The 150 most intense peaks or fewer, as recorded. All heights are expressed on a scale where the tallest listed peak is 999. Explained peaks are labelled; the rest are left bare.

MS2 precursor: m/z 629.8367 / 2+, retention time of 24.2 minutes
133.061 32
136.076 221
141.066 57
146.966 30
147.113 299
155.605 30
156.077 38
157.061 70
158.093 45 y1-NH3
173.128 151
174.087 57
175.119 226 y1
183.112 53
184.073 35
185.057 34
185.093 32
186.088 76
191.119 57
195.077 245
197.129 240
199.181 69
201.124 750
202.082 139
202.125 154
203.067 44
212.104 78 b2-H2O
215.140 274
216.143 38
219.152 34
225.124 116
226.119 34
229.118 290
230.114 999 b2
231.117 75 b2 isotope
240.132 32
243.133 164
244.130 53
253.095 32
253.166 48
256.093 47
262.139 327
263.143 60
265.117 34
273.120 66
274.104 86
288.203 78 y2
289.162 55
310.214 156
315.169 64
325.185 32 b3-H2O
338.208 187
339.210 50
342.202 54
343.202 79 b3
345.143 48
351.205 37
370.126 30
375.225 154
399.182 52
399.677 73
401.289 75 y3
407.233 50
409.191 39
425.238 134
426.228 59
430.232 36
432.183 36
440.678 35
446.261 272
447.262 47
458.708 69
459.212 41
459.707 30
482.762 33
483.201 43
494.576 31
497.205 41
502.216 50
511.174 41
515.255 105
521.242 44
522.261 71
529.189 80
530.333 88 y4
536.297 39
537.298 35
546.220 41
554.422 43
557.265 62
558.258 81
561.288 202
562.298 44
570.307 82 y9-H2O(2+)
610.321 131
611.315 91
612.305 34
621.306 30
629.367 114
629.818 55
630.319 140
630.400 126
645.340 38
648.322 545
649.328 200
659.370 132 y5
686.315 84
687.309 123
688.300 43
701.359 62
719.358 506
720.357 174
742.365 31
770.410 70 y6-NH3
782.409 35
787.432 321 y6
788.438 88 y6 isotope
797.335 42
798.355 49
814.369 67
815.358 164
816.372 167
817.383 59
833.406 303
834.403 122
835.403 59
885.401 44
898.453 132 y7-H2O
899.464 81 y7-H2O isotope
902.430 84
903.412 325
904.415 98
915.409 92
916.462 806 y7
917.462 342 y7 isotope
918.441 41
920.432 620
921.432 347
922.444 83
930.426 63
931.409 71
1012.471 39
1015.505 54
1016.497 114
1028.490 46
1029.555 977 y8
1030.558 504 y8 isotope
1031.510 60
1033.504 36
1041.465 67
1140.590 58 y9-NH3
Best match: TQIEQEEILR
Certainty: confident, 99%
Close rivals: none close
Formula: C53H91N15O20 | Calculated monoisotopic mass: 1257.6565 Da | Mass error: +1.9 ppm | Cleavages seen: 8 of 9 | Observed mass: 1257.659 Da | Residues the ladder does not order: T1-Q2

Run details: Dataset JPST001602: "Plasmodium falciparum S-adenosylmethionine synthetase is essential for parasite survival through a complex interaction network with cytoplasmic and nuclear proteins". Sample details: organism: Plasmodium falciparum; strain: NF54; extract: streptavidin pull-down of biotinylated proteins; method: nanoLC-MS/MS Orbitrap Exploris 480 DDA positive mode. Proteolysis was carried out with trypsin. Fragmentation mode: HCD.